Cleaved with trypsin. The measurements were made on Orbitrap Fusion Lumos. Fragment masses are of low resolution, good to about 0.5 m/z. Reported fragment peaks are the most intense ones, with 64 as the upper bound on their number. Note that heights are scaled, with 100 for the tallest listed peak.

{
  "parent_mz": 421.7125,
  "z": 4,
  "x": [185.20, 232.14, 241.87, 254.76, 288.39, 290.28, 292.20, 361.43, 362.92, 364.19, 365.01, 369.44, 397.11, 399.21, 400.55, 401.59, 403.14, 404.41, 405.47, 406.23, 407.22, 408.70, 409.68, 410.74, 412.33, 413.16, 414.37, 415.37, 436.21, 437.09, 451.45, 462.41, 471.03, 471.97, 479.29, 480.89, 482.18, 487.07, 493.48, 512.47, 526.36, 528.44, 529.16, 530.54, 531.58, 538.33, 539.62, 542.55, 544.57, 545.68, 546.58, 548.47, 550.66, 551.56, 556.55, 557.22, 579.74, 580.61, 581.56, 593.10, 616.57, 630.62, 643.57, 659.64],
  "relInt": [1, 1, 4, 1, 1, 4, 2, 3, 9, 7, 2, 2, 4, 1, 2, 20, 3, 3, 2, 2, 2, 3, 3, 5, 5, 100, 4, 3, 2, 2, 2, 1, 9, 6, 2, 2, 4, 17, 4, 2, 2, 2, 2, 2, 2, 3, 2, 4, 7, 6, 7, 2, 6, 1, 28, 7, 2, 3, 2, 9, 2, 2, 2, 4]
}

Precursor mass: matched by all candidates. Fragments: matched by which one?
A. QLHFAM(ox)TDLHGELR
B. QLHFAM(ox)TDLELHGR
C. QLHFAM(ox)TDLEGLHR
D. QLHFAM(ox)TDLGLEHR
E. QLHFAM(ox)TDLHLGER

Final answer: B, QLHFAM(ox)TDLELHGR. How many b and y ions match? 10 for A, 12 for B, 10 for C, 9 for D and 10 for E.

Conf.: very strong, 99%
Annotation: 362.92 (y6^2) | 471.03 (y8^2) | 482.18 (y4)